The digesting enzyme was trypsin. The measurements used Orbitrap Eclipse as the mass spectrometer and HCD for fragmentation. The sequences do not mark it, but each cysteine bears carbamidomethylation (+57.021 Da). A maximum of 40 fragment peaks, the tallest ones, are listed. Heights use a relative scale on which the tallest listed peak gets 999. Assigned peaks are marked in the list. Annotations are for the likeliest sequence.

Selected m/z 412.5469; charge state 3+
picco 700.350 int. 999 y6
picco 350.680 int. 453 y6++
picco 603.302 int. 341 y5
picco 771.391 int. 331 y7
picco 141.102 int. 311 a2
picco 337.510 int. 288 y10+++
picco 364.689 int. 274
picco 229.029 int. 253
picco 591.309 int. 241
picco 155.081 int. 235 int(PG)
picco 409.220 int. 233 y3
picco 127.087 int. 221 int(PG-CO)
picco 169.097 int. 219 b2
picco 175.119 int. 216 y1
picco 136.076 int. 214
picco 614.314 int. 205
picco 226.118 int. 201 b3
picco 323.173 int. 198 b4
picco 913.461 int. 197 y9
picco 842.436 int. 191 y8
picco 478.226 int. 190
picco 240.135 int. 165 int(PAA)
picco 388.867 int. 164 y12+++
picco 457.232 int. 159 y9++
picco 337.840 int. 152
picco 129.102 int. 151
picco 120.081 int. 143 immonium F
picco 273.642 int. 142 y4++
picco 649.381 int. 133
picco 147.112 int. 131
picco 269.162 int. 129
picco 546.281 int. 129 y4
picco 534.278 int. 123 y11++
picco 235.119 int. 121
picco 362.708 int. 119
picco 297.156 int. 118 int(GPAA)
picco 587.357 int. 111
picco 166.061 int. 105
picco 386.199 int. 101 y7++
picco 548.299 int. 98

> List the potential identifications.
APGPAAAPGHSFR, very high